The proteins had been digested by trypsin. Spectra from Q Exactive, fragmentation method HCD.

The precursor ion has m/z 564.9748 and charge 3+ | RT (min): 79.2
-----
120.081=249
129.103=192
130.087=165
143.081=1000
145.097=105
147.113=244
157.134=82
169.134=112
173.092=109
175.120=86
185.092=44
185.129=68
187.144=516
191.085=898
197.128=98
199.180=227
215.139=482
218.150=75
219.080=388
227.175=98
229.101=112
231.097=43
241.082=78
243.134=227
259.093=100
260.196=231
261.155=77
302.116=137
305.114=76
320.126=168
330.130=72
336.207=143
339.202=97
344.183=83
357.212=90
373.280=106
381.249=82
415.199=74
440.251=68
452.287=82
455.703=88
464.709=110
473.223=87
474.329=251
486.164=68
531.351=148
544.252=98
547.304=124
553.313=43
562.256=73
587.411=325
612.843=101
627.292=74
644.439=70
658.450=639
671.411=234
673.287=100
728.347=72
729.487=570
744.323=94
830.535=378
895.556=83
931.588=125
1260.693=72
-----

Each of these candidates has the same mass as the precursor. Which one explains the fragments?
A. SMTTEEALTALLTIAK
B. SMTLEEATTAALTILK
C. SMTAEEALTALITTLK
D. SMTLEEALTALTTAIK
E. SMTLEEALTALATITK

Candidate B: SMTLEEATTAALTILK. The counts of b and y ions that match are 7 for A, 14 for B, 4 for C, 7 for D and 6 for E.

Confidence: 99%
Matched peaks:
147.113,y1
260.196,y2
373.280,y3
187.144,y3++
474.329,y4
587.411,y5
658.450,y6
729.487,y7
830.535,y8
931.588,y9
1260.693,y12
219.080,b2
320.126,b3
562.256,b5
129.103,y1-H2O
130.087,y1-NH3
302.116,b3-H2O
415.199,b4-H2O
673.287,b6-H2O
744.323,b7-H2O
191.085,a2
143.081,AA internal
145.097,AT-CO internal
157.134,AL-CO internal
173.092,AT internal
185.129,AL internal
197.128,TL-H2O internal
199.180,IL-CO internal
215.139,TL internal
227.175,IL internal
231.097,EE-CO internal
241.082,EE-H2O internal
243.134,LE internal
259.093,EE internal
330.130,EEA internal
344.183,TLE internal
357.212,TAAL internal
473.223,TLEE internal